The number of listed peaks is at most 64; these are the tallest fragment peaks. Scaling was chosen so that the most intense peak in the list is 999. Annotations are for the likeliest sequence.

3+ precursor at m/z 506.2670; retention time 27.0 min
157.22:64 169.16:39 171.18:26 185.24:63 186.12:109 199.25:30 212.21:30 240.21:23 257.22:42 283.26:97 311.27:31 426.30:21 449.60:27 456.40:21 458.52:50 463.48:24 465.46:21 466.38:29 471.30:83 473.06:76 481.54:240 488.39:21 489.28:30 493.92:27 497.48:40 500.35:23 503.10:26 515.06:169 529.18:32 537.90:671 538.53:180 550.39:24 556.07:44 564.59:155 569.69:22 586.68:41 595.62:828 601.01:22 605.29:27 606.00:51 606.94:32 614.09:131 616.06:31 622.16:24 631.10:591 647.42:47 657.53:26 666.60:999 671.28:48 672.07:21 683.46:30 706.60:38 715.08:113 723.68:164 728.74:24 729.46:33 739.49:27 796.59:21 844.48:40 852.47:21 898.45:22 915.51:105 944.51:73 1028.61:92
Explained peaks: 466.38 y3 +QYR; 481.54 y7^2; 537.90 y8^2 +L; 595.62 y9^2 +D; 631.10 y10^2 +A; 666.60 y11^2 +A; 723.68 y12^2 +N; 186.12 b2 +AN; 257.22 b3 +A
Hits:
1) ANAADLPIREQYR 0.99
Calculated mass: 1515.7794 Da | Precursor error: -0.1 ppm | Share of listed intensity explained: 58% | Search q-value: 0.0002 | Precursor neutral mass: 1515.779 Da

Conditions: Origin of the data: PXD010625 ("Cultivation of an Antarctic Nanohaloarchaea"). Cell pellet bead-beaten in RIPA buffer; proteins separated on 3-8% Tris-acetate gel, silver-stained, sliced by size range, reduced, alkylated, trypsin-digested in gel; nanoLC-MS/MS on Orbitrap Fusion Lumos. Enzyme used for proteolysis: trypsin. The data come from Orbitrap Fusion Lumos. Expect fragment mass errors of up to 0.5 m/z.